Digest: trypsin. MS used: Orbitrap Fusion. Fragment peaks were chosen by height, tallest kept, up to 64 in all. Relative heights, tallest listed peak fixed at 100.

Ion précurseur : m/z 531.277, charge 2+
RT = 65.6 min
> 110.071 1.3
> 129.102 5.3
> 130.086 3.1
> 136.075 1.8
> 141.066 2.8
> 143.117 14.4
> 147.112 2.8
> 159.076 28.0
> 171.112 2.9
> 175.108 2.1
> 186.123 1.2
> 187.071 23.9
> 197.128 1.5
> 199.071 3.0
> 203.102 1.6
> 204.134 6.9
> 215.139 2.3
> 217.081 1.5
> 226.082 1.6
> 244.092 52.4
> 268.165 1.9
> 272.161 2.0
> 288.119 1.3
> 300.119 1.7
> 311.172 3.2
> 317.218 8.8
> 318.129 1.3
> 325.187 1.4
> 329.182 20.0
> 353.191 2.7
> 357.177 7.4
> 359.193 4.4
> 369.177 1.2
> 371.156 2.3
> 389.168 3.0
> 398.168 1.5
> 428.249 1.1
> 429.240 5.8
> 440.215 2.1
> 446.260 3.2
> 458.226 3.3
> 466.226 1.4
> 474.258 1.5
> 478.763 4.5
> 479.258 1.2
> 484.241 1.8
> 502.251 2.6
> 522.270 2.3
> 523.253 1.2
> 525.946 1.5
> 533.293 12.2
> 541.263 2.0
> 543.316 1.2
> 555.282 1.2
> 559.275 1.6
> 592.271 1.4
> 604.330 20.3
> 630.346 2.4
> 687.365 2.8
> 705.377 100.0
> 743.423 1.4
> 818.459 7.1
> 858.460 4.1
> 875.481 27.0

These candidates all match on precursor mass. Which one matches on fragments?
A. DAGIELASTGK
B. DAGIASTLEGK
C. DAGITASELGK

It's C: DAGITASELGK.

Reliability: firm
Fragment ions:
- y1, 147.11
- y2, 204.13
- y3, 317.22
- y4, 446.26
- y5, 533.29
- y6, 604.33
- y7, 705.38
- y7^2+, 353.19
- y8, 818.46
- y9, 875.48
- b2, 187.07
- b3, 244.09
- b4, 357.18
- b5, 458.23
- y1-H2O, 129.10
- y1-NH3, 130.09
- y2-H2O, 186.12
- y4-H2O, 428.25
- y7-H2O, 687.37
- y9-NH3, 858.46
- b3-H2O, 226.08
- b5-H2O, 440.22
- a2, 159.08
- a4, 329.18
- prec-H2O^2+, 522.27
- internal-GI-CO, 143.12
- internal-GI, 171.11
- internal-IT-H2O, 197.13
- internal-SE-H2O, 199.07
- internal-IT, 215.14
- internal-SE, 217.08
- internal-GIT, 272.16
- internal-ASE, 288.12
- internal-TASE, 389.17
Looks chimeric with: TTDLSALPDK/2 at m/z 530.78, with b2 203.10, b3 318.13, y3 359.19, y5 543.32, y6 630.35